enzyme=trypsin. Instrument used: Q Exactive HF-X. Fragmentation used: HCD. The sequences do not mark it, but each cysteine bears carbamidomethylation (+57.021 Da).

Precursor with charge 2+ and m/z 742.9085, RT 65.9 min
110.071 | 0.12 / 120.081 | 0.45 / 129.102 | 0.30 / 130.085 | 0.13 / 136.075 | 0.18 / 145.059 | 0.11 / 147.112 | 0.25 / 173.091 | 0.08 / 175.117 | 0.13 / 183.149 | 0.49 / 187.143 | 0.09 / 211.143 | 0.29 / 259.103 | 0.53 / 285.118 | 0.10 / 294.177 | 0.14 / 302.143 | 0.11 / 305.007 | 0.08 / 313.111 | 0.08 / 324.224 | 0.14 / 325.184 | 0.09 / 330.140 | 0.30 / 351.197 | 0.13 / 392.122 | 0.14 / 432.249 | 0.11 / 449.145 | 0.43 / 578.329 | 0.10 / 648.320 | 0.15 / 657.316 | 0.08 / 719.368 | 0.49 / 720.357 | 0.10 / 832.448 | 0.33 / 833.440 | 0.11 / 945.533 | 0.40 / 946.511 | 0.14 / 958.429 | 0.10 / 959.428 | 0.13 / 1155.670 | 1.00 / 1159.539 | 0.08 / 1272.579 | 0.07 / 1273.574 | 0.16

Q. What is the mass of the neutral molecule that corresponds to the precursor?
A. 1483.802 Da = 2 × (m/z − 1.00728).

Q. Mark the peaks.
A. 175.117: y1, 432.249: y4, 648.320: y6, 719.368: y7, 832.448: y8, 945.533: y9, 1155.670: y11, 578.329: y11²⁺, 145.059: b2, 259.103: b3, 330.140: b4, 313.111: b4-NH3, 302.143: a4, 173.091: internal-AT, 183.149: internal-PI-CO, 211.143: internal-PI, 324.224: internal-PIL

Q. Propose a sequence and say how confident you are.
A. SGNAPILIATDVASR (high)